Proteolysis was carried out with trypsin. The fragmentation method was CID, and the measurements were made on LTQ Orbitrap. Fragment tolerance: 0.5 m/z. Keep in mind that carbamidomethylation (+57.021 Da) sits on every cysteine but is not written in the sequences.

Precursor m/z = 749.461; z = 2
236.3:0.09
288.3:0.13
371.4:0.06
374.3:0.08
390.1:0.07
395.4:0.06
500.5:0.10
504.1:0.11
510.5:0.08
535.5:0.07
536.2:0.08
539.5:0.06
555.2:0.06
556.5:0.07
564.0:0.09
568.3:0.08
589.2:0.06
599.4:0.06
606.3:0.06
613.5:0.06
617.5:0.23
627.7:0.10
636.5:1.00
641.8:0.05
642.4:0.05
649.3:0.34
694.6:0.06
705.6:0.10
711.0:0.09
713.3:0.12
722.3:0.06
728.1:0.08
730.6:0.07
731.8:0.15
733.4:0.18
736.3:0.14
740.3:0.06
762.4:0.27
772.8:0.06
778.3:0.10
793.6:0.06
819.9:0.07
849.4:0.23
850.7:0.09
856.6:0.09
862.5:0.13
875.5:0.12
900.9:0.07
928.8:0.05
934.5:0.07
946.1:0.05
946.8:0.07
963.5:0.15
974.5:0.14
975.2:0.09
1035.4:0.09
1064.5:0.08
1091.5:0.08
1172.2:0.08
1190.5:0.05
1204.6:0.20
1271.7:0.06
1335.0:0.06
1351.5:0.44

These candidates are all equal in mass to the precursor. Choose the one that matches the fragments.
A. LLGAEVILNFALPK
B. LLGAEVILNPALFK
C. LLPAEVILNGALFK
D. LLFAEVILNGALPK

The answer is LLPAEVILNGALFK, option C.

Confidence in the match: 99%
Peaks accounted for: {"y3-NH3": 390.1, "y12(2+)": 636.5, "y6": 649.3, "b7": 736.3, "precursor-H2O(2+)": 740.3, "y7": 762.4, "b8": 849.4, "y8": 875.5, "b9": 963.5, "y9": 974.5, "b11": 1091.5, "b12": 1204.6, "y12": 1271.7, "b13": 1351.5}